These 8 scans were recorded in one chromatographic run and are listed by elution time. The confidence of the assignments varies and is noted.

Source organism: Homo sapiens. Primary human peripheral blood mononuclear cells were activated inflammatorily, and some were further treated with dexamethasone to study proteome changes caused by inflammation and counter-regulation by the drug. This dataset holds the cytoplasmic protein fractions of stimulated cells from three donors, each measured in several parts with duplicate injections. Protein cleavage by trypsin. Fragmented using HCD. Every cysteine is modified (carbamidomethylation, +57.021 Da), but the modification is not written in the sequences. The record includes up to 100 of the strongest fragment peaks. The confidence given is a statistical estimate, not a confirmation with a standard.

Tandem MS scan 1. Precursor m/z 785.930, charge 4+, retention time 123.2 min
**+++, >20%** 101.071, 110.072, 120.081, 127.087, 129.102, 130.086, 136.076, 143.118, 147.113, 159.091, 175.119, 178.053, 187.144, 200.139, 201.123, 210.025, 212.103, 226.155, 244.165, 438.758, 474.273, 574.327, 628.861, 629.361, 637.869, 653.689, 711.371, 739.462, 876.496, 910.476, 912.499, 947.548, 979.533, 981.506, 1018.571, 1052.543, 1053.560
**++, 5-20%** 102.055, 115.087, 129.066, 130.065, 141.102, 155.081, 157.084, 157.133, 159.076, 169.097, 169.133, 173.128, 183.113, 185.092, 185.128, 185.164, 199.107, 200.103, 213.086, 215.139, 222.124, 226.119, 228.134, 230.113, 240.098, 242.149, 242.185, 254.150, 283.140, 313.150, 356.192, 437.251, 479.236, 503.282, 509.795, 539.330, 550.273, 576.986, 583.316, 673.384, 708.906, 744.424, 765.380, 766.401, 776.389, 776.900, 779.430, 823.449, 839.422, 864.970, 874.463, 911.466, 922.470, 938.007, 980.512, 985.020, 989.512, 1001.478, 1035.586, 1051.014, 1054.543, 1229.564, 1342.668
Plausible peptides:
- LVQRLEHAAKQAAASATQTIAAAQHAASTPK: 99%
Bond coverage: 19 of 30
Protein's organism: Homo sapiens
Measured neutral mass: 3139.691 Da
Peaks accounted for: 101.071 is Imm-Q, 102.055 is Imm-E, 110.072 is Imm-H, 129.102 is y1-H2O, 130.086 is y1-NH3, 147.113 is y1, 185.164 is a2, 212.103 is int(AAS-H2O), 226.155 is y2-H2O, 230.113 is int(AAS), 244.165 is y2, 356.192 is y7++, 438.758 is b7++, 474.273 is b8++, 503.282 is y5, 509.795 is b9++, 574.327 is y6, 583.316 is y12++, 628.861 is b11-H2O++, 629.361 is b11-NH3++, 637.869 is b11++, 673.384 is b12++, 708.906 is b13++, 711.371 is y7, 744.424 is b14++, 779.430 is b15-NH3++, 823.449 is b16++, 839.422 is y8, 864.970 is b17-H2O++, 876.496 is b7, 910.476 is y9, 938.007 is b18++, 947.548 is b8, 979.533 is b19-H2O++, 981.506 is y10, 989.512 is y21-NH3++, 1018.571 is b9, 1052.543 is y11, 1053.560 is y22-NH3++

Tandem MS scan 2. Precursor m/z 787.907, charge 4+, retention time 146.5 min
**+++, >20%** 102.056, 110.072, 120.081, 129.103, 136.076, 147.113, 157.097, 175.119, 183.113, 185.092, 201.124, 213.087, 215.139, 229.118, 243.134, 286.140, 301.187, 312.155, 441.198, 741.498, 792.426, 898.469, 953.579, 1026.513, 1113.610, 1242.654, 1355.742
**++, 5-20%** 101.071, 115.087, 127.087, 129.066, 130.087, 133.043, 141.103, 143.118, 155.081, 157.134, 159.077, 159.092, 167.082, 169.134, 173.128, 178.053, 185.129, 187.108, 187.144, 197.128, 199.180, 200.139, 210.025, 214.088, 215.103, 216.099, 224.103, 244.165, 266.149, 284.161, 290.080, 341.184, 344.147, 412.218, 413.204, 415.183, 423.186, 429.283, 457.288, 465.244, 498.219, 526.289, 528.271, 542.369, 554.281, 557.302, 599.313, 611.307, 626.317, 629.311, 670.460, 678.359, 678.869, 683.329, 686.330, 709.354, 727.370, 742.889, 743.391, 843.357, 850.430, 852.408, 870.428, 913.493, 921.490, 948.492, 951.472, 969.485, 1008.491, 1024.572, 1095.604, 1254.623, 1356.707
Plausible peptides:
- LEGDLTGPSVGVEVPDVELECPDAKLKGPK: 99%
Bond coverage: 23 of 29
Protein's organism: Homo sapiens
Measured neutral mass: 3147.599 Da
Peaks accounted for: 102.056 is Imm-E, 129.103 is y1-H2O, 130.087 is y1-NH3, 133.043 is Imm-C(cam), 147.113 is y1, 215.139 is a2, 243.134 is b2, 244.165 is y2, 284.161 is y3-NH3, 286.140 is int(GDL), 301.187 is y3, 312.155 is int(VPD), 341.184 is int(GPSV), 344.147 is int(DVE), 412.218 is int(PDAK), 415.183 is b4, 429.283 is y4, 441.198 is int(EVPD), 528.271 is b5, 542.369 is y5, 554.281 is int(PDVEL), 557.302 is y10++, 599.313 is y16+++, 611.307 is b6-H2O, 629.311 is b6, 670.460 is y6, 683.329 is int(PDVELE), 686.330 is b7, 741.498 is y7, 742.889 is y13++, 743.391 is y13++ M+1, 792.426 is y14++, 852.408 is b9-H2O, 870.428 is b9, 898.469 is y16++, 951.472 is b10-H2O, 953.579 is y9, 969.485 is b10, 1008.491 is b11-H2O, 1026.513 is b11, 1095.604 is y10-H2O, 1113.610 is y10, 1242.654 is y11, 1254.623 is b13, 1355.742 is y12

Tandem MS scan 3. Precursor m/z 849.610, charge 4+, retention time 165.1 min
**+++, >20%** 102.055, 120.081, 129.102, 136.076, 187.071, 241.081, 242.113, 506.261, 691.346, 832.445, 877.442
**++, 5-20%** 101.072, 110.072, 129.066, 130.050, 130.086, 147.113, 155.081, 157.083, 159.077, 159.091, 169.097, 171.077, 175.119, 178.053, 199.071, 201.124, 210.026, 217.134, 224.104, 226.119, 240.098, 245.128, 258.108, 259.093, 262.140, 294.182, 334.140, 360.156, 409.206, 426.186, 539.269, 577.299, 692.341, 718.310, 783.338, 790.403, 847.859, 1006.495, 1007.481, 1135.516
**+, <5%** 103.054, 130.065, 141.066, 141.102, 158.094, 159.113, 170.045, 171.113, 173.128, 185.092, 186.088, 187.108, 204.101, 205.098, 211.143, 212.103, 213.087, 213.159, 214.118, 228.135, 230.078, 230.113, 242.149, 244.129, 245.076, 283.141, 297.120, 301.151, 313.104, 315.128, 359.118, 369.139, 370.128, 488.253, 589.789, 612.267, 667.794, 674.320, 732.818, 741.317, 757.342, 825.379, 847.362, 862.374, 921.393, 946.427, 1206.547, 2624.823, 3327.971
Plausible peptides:
- [+42.0106]-M[+15.9949]TSAFIDHFGFNDEEFGEQEESVNAPFDK: 90%
Bond coverage: 10 of 28
Protein's organism: Homo sapiens
Measured neutral mass: 3394.411 Da
Peaks accounted for: 101.072 is Imm-Q, 102.055 is Imm-E, 110.072 is Imm-H, 120.081 is Imm-F, 129.102 is y1-H2O, 130.086 is y1-NH3, 147.113 is y1, 244.129 is y2-H2O, 262.140 is y2, 283.141 is int(NAP), 297.120 is int(GEQ-H2O), 301.151 is int(SVN), 315.128 is int(GEQ), 334.140 is int(EFG), 359.118 is int(NDE), 360.156 is int(PFD), 409.206 is y3, 488.253 is y4-H2O, 506.261 is y4, 577.299 is y5, 674.320 is y6-NH3, 691.346 is y6, 790.403 is y7, 877.442 is y8, 1006.495 is y9, 1135.516 is y10

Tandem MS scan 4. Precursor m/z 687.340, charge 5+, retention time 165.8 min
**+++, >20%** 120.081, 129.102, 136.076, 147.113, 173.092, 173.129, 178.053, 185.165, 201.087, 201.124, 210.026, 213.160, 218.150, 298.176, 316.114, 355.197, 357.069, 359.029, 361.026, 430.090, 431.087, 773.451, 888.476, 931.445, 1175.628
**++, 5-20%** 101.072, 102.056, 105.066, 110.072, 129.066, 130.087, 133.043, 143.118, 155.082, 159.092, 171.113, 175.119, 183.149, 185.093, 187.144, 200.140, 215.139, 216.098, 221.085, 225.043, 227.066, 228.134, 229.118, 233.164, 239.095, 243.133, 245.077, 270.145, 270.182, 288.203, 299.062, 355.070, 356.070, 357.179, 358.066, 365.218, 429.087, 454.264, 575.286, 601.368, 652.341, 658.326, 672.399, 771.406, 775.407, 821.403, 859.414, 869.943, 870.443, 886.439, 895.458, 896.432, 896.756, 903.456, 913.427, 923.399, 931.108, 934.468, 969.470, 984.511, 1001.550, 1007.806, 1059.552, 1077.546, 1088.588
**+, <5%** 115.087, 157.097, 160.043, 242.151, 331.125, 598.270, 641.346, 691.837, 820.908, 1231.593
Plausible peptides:
- LVAEDLSQDCFWTKVKEDRFENNELFAK via the M+1 peak: 90%
Bond coverage: 10 of 27
Protein's organism: Homo sapiens
Measured neutral mass: 3431.664 Da (M+1 peak)
Peaks accounted for: 101.072 is Imm-Q, 102.056 is Imm-E, 120.081 is Imm-F, 129.102 is y1-H2O, 130.087 is y1-NH3, 133.043 is Imm-C(cam), 147.113 is y1, 159.092 is Imm-W, 185.165 is a2, 200.140 is y2-H2O, 201.124 is y2-NH3, 213.160 is b2, 218.150 is y2, 316.114 is int(AED), 331.125 is int(SQD), 357.179 is int(NEL), 365.218 is y3, 641.346 is b6, 691.837 is y11++, 859.414 is y20+++, 869.943 is y14++, 870.443 is y14++ M+1, 931.108 is y22+++, 931.445 is y22+++ M+1, 984.511 is y16++, 1077.546 is y17++

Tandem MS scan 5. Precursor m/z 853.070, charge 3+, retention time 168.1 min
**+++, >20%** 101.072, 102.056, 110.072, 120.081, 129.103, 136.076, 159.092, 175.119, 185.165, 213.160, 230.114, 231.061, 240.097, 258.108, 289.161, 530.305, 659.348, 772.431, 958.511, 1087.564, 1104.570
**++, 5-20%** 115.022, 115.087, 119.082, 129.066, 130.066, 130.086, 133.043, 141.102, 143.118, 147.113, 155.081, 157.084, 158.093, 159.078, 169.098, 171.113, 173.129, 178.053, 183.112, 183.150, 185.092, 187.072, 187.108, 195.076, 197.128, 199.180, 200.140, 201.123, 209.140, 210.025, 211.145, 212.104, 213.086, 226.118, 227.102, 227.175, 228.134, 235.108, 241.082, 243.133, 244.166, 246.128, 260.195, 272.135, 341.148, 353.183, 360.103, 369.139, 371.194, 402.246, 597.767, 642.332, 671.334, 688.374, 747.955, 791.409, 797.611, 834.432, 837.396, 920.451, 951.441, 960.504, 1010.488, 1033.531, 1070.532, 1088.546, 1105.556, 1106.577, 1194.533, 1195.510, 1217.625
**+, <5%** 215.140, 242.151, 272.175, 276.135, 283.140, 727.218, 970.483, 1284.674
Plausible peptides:
- IVVHCNNNQDFQEWLEQLNR via the M+1 peak: 45%
- IVVHCNNNQDFQ[+0.9840]EWLEQLNR: 40%
Protein's organism: Homo sapiens
Measured neutral mass: 2556.188 Da (M+1 peak)
Peaks accounted for for the first candidate: 101.072 is Imm-Q, 102.056 is Imm-E, 110.072 is Imm-H, 120.081 is Imm-F, 133.043 is Imm-C(cam), 158.093 is y1-NH3, 159.092 is Imm-W, 175.119 is y1, 185.165 is a2, 213.160 is b2, 272.135 is y2-NH3, 289.161 is y2, 353.183 is int(LEQ-H2O), 371.194 is int(LEQ), 402.246 is y3, 530.305 is y4, 597.767 is b10++, 659.348 is y5, 772.431 is y6, 837.396 is b7, 951.441 is b8, 958.511 is y7, 1070.532 is y8-NH3, 1194.533 is b10

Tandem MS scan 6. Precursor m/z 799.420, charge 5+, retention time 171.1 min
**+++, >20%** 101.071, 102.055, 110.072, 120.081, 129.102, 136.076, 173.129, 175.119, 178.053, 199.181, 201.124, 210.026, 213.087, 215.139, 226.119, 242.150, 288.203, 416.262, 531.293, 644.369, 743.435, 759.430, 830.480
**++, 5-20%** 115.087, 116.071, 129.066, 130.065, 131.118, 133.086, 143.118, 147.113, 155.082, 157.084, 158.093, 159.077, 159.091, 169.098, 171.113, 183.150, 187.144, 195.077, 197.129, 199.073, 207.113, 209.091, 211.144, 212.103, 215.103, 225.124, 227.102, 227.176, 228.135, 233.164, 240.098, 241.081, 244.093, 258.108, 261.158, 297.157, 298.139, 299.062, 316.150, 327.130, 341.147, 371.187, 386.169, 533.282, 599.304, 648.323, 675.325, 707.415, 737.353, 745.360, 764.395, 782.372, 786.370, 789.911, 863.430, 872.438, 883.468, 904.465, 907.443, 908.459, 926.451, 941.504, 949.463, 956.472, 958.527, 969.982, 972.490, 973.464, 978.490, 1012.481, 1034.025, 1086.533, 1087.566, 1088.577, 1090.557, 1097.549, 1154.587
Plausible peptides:
- LQAEEKAHAFAVQ[+0.9840]QKEQELQQTLQQEQSVLDQLR: 30%
- LQAEEKAHAFAVQQ[+0.9840]KEQELQQTLQQEQSVLDQLR: 25%
- LQAEEKAHAFAVQQKEQ[+0.9840]ELQQTLQQEQSVLDQLR: 20%
- LQAEEKAHAFAVQQKEQELQQTLQQEQSVLDQLR via the M+1 peak: 15%
Protein's organism: Homo sapiens
Measured neutral mass: 3992.064 Da
Peaks accounted for for the first candidate: 101.071 is Imm-Q, 102.055 is Imm-E, 110.072 is Imm-H, 120.081 is Imm-F, 158.093 is y1-NH3, 175.119 is y1, 225.124 is b2-NH3, 242.150 is b2, 288.203 is y2, 386.169 is int(QQE), 416.262 is y3, 531.293 is y4, 599.304 is y10-H2O++, 644.369 is y5, 743.435 is y6, 830.480 is y7, 941.504 is y8-NH3, 958.527 is y8, 978.490 is b9, 1034.025 is b18++, 1087.566 is y9, 1090.557 is b19++, 1154.587 is b20++

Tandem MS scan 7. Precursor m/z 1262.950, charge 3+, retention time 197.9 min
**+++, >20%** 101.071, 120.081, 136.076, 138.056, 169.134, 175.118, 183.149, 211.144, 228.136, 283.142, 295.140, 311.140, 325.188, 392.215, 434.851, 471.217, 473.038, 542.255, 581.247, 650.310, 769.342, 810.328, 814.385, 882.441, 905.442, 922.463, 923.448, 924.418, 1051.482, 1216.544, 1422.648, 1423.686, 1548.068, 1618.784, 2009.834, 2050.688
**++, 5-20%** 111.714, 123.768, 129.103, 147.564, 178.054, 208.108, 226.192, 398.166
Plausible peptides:
- YFSSN[+0.9840]PIIPSQSAASSAIAFQPVGTGGVQLCGGGSTGSK: 30%
- YFSSNPIIPSQSAASSAIAFQPVGTGGVQLCGGGSTGSK via the M+1 peak: 20%
- YFSSNPIIPSQ[+0.9840]SAASSAIAFQPVGTGGVQLCGGGSTGSK: 5%
- YFSSNPIIPSQSAASSAIAFQ[+0.9840]PVGTGGVQLCGGGSTGSK: 5%
Measured neutral mass: 3785.828 Da
Peaks accounted for for the first candidate: 101.071 is Imm-Q, 120.081 is Imm-F, 129.103 is y1-H2O, 136.076 is Imm-Y, 183.149 is int(PI-CO), 211.144 is int(PI), 228.136 is int(VQ), 283.142 is a2, 311.140 is b2, 325.188 is int(QPV), 392.215 is y4, 398.166 is b3, 471.217 is int(PSQSA), 542.255 is int(PSQSAA), 650.310 is y8, 810.328 is y9, 905.442 is b8-H2O, 923.448 is b8, 1051.482 is y11, 1422.648 is y16, 1423.686 is y31-H2O++, 1618.784 is y18

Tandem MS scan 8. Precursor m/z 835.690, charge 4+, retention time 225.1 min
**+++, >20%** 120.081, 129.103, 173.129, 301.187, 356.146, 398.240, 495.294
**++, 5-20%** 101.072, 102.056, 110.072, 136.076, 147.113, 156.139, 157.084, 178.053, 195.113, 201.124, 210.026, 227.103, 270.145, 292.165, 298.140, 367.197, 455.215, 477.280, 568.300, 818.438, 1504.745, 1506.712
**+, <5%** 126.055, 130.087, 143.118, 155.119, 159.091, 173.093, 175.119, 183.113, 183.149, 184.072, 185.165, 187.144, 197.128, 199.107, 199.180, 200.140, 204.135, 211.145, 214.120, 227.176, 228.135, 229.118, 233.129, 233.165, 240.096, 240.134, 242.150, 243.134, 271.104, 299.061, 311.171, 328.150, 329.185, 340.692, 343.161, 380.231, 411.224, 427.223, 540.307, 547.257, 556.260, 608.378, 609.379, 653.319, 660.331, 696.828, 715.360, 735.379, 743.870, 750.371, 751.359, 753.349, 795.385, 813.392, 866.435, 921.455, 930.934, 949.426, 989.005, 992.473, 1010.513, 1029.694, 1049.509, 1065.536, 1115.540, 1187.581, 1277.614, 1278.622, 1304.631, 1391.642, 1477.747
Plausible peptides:
- SLQYSRQEGLDGGLPEEVLFGNLDLLPPPGK via the M+1 peak: 90%
Bond coverage: 13 of 30
Protein's organism: Homo sapiens
Measured neutral mass: 3338.731 Da (M+1 peak)
Peaks accounted for: 101.072 is Imm-Q, 102.056 is Imm-E, 120.081 is Imm-F, 129.103 is y1-H2O, 130.087 is y1-NH3, 136.076 is Imm-Y, 147.113 is y1, 173.129 is a2, 183.113 is b2-H2O, 183.149 is int(LP-CO), 195.113 is int(PP), 199.107 is int(PE-CO), 199.180 is int(LL-CO), 200.140 is int(NL-CO), 201.124 is b2, 204.135 is y2, 211.145 is int(LP), 227.103 is int(PE), 227.176 is int(LL), 228.135 is int(NL), 229.118 is int(LD), 242.150 is int(LQ), 292.165 is int(PPP), 301.187 is y3, 311.171 is b3-H2O, 329.185 is b3, 343.161 is int(NLD), 356.146 is int(PEE), 380.231 is y4-H2O, 398.240 is y4, 455.215 is int(PEEV), 495.294 is y5, 568.300 is int(PEEVL), 608.378 is y6, 609.379 is y6 M+1, 735.379 is b6, 743.870 is b14-H2O++, 992.473 is b8, 1049.509 is b9, 1277.614 is b11, 1278.622 is b11 M+1, 1504.745 is b14